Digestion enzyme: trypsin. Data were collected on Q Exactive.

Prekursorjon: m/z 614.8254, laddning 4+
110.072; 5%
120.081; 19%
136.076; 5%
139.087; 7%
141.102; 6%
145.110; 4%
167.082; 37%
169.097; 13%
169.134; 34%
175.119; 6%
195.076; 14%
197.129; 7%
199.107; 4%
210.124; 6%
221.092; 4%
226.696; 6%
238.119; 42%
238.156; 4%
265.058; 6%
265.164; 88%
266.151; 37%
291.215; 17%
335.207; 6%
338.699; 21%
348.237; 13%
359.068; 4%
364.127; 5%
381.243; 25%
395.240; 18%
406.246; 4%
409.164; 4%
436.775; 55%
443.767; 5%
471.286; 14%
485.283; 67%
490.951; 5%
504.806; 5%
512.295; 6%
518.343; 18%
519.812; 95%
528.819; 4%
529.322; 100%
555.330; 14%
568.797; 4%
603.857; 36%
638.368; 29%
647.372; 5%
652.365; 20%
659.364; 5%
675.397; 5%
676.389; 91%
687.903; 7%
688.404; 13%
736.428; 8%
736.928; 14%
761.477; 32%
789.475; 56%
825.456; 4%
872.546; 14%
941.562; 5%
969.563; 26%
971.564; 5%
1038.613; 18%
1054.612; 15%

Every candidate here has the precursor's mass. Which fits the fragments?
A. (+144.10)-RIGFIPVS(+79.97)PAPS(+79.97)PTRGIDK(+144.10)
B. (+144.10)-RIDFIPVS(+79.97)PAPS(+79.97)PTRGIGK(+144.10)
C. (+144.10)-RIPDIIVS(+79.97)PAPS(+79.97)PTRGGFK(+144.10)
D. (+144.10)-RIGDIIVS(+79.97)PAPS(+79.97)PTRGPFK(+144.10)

The answer is (+144.10)-RIDFIPVS(+79.97)PAPS(+79.97)PTRGIGK(+144.10), option B. b and y ions matched in the spectrum: 2 for A, 13 for B, 1 for C and 1 for D.

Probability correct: 0.99
Fragment ions:
| m/z | ion |
|---|---|
| 291.22 | y1 |
| 348.24 | y2 |
| 518.34 | y4 |
| 872.55 | y7 |
| 436.78 | y7^2 |
| 568.80 | y9^2 |
| 529.32 | b3 |
| 265.16 | b3^2 |
| 676.39 | b4 |
| 338.70 | b4^2 |
| 789.48 | b5 |
| 395.24 | b5^2 |
| 443.77 | b6^2 |
| 941.56 | y8-H3PO4 |
| 471.29 | y8-H3PO4^2 |
| 1038.61 | y9-H3PO4 |
| 519.81 | y9-H3PO4^2 |
| 555.33 | y10-H3PO4^2 |
| 603.86 | y11-H3PO4^2 |
| 512.30 | b3-NH3 |
| 659.36 | b4-NH3 |
| 1054.61 | b8-H3PO4 |
| 761.48 | a5 |
| 141.10 | int. PA-CO |
| 169.10 | int. PA |
| 169.13 | int. PV-CO |
| 197.13 | int. PV |
| 199.11 | int. PT |
| 265.06 | int. S(+79.97)P |
| 266.15 | int. PAP |
| 364.13 | int. PVS(+79.97) |
| 120.08 | Imm-F |
| 145.11 | whole tag |